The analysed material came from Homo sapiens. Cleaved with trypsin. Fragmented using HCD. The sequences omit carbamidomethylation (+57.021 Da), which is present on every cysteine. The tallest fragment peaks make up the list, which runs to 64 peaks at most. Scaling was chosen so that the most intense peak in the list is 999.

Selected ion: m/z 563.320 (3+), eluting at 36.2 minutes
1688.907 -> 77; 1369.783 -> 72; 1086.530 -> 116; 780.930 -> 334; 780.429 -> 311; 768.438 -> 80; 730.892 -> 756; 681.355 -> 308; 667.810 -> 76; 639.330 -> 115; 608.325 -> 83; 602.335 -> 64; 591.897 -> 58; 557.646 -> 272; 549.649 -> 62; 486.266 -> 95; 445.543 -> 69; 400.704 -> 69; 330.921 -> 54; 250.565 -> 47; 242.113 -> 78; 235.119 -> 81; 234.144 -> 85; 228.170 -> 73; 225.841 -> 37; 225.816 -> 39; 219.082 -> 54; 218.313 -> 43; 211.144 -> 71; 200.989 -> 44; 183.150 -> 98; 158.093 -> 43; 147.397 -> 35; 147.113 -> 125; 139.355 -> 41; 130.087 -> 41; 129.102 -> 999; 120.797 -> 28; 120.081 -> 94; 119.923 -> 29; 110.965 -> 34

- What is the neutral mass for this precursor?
  Neutral mass = 3 × (m/z − 1.00728) = 1686.938 Da.

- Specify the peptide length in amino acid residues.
  The peptide has 14 residues.

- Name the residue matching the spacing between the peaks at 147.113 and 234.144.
  The gap equals 87.031 and corresponds to serine (S), which has a residue mass of 87.032.

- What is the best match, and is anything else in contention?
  {"KVVFKDGFKLEYSK": "99%"}

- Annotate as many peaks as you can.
  147.113  y1 +K
234.144  y2 +S
639.330  y5 +LEY
486.266  y8^2 +GFK
1086.530  y9 +D
681.355  y11^2 +FK
730.892  y12^2 +V
780.429  y13^2 +V
228.170  b2 +KV
129.102  y1-H2O
130.087  y1-NH3
211.144  b2-NH3
557.646  precursor-NH3^3
120.081  immonium F
780.930  y13^2 13C

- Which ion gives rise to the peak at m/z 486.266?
  The annotation at m/z 486.266 is y8^2, which stands for the last 8 residues (GFKLEYSK), charge 2+.